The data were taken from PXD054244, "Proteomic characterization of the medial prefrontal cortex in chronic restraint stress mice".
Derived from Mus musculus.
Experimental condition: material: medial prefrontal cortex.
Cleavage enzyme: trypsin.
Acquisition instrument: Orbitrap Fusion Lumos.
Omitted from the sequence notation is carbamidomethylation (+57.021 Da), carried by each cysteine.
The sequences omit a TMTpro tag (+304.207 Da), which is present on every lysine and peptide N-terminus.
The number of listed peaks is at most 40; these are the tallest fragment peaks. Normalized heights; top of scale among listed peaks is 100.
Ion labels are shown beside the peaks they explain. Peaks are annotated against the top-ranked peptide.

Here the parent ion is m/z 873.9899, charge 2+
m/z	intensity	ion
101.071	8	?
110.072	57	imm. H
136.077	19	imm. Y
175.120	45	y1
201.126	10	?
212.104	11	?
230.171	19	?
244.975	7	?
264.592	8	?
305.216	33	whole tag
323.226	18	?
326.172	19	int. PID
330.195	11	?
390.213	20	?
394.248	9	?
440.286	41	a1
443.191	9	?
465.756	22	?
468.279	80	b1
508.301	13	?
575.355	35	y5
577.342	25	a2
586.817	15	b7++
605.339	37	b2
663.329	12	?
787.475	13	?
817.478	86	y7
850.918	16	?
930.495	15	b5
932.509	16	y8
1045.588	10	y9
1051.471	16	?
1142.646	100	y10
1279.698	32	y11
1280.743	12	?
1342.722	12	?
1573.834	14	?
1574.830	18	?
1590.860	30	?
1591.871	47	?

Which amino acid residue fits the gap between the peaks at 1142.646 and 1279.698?
Observed difference: 137.052. Matching residue: histidine (H). Residue mass: 137.059.

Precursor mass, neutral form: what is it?
1745.965 Da, where the mass equals 2 times (m/z − 1.00728).

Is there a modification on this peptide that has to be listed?
The answer is no.

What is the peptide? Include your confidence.
YHPIDIETSVIR (prob. 99%)

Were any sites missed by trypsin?
No missed sites.

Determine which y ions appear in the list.
y1, y5, y7, y8, y9, y10 and y11.

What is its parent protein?
Disco-interacting protein 2 homolog A (Dip2a, Q8BWT5), residues 1421 to 1432 (shared; other genes: 1).

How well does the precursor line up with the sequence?
A theoretical m/z of 873.9891 puts the error at +0.9 ppm.